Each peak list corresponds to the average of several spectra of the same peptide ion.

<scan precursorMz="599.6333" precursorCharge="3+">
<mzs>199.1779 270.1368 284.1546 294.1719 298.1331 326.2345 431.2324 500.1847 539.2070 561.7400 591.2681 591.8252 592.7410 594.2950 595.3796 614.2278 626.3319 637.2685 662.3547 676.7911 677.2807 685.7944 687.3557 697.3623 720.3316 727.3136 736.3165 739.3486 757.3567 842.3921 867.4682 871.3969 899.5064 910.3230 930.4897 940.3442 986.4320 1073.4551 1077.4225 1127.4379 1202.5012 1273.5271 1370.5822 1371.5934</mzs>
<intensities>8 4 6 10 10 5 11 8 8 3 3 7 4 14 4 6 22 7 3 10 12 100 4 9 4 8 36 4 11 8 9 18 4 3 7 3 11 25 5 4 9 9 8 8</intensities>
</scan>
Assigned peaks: 431.2324 is y3, 594.2950 is y4, 757.3567 is y5, 871.3969 is y6, 986.4320 is y7, 1073.4551 is y8, 1202.5012 is y9, 1273.5271 is y10, 637.2685 is y10++, 1370.5822 is y11, 685.7944 is y11++, 736.3165 is y12++, 842.3921 is y14++, 595.3796 is b6, 592.7410 is y9-H2O++, 676.7911 is y11-H2O++, 677.2807 is y11-NH3++, 727.3136 is y12-H2O++, 199.1779 is a2, 270.1368 is TPA internal, 298.1331 is PAE internal, 500.1847 is PAESD internal, 614.2278 is PAESDN internal, 1371.5934 is y11 isotope
Assignment: IIVTPAESDNYYHFK
Reliability: 99%
Modified residues: none
Molecular formula: C84H121N19O25
Theoretical neutral mass: 1795.8781 Da
Share of listed intensity explained: 74%
Cleavages seen: 11 of 14
Source protein: Nitrate reductase [NADH] 1 (NNR1, P17571)
Stretches of unproven order: I2-V3, H13-K15

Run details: In terms of species, the sample is from Zea mays. Method used for fragmentation: CID.